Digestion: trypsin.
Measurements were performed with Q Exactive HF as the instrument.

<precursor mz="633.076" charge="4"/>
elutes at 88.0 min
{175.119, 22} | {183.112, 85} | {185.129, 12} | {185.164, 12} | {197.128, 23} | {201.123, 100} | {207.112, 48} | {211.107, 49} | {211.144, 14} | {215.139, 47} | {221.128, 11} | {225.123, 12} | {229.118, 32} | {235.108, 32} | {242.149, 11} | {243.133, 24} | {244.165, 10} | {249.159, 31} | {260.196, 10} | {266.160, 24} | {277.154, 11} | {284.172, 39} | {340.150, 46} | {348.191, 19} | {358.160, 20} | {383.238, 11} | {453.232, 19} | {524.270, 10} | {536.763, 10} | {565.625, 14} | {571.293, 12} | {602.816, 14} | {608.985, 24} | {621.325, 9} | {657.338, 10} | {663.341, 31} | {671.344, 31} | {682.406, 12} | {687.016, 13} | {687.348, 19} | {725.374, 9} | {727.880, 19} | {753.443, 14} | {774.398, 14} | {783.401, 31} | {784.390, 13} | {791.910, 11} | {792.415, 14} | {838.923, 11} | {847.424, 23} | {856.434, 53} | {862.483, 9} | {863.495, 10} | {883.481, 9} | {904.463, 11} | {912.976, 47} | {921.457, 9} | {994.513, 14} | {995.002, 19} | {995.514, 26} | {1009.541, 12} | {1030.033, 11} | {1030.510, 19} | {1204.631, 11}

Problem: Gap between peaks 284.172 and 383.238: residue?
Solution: The distance between the peaks is 99.066, which fits the residue mass of valine (V), 99.068.

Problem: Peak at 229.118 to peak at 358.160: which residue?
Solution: The match is glutamate (E): gap 129.042, residue mass 129.043.

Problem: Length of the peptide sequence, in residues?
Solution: Residues: 21.

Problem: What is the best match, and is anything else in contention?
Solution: EVELAYLEQLHGQHEAWLVHK (prob. 99%)

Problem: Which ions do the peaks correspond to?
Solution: a2 = 201.123, y14++ = 856.434, b2-H2O = 211.107, int(AY-CO) = 207.112, int(EL-CO) = 215.139, y15++ = 912.976, b3-H2O = 340.150, y2 = 284.172, b2 = 229.118, int(AY) = 235.108, int(YL-CO) = 249.159, b11++ = 663.341, y13-NH3++ = 783.401, y11++ = 671.344, y15+++ = 608.985, y2-H2O = 266.160, int(EL) = 243.133, y14-H2O++ = 847.424, b3 = 358.160, y12++ = 727.880, b4-H2O = 453.232, int(LAY) = 348.191, b6-H2O = 687.348, y16++ = 994.513, y6 = 753.443, y13++ isotope = 792.415, y10++ = 602.816, y17+++ = 687.016, y14+++ = 571.293, int(LA) = 185.129, int(EL-H2O) = 225.123, y5 = 682.406, y10 = 1204.631, int(YL) = 277.154, int(QL) = 242.149, y17++ = 1030.033, y15-NH3++ = 904.463, y13++ = 791.910, y3 = 383.238, b5-H2O = 524.270

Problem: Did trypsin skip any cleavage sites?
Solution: No, none.

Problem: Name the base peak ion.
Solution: The ion a2 gives the peak at m/z 201.123; it corresponds to the first 2 residues (EV), charge 1+, minus CO.

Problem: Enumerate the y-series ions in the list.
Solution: y2, y3, y5, y6, y10, y11, y12, y13, y14, y15, y16 and y17.

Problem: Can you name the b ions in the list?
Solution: b2, b3 and b11.